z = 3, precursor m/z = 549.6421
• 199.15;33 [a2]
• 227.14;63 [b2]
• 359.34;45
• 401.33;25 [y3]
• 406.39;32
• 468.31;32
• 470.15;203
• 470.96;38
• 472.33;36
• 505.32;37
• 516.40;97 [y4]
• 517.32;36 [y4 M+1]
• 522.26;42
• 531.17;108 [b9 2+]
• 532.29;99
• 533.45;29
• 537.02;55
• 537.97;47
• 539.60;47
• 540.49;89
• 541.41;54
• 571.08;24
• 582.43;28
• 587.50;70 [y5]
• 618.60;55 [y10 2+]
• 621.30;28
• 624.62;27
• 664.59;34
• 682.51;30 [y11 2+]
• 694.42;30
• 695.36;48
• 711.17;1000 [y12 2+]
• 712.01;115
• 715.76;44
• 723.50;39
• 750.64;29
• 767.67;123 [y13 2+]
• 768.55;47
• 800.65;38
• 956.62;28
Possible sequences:
#1 ILGQVKEEYADILR (99%)
Chemical formula: C74H123N19O23
Calculated mass: 1645.9039 Da
Mass error: +0.3 ppm
Intensity explained: 53%
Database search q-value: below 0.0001
Observed mass: 1645.904 Da

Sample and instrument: The study's record names Bathymodiolus thermophilus and Bathymodiolus azoricus. Recorded for this sample: material: gill tissue. Protein cleavage by trypsin. Fragment tolerance: 0.5 m/z.